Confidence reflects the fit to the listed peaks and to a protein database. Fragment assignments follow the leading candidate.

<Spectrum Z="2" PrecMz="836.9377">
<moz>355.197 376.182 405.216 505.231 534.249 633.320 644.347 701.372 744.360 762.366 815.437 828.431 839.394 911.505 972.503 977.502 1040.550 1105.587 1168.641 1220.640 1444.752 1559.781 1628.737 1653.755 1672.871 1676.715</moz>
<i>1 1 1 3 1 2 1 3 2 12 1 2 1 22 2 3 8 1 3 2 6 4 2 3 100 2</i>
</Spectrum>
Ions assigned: 355.197: int(KEP) | 376.182: b3 | 405.216: int(FEK) | 505.231: b4 | 633.320: b5 | 644.347: y6 | 701.372: y7 | 744.360: b6-H2O | 762.366: b6 | 911.505: y9 | 972.503: b8 | 1040.550: y10 | 1168.641: y11 | 1444.752: y13 | 1559.781: y14 | 1672.871: parent
Plausible peptides:
1) IDFEKEPLGVNAQGR	99%
Mass error: +1.7 ppm | Matched intensity: 91% | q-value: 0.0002 | Protein: Cytoplasmic aconitate hydratase (Aco1, P28271) | Protein positions: 568-582 | Neutral mass: 1671.861 Da | Residues whose order the peaks leave open: P7-L8, V10-R15

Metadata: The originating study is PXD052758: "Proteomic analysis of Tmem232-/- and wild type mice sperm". Species of origin: Mus musculus. Experimental condition: material: sperm from caudal epididymis; time: 8 weeks old; multiplexed genotypes: Tmem232 knockout and wild type. Digestion: trypsin. Spectra from timsTOF Pro. Multiply charged fragments may be listed at their singly charged m/z, since the data were charge-deconvoluted.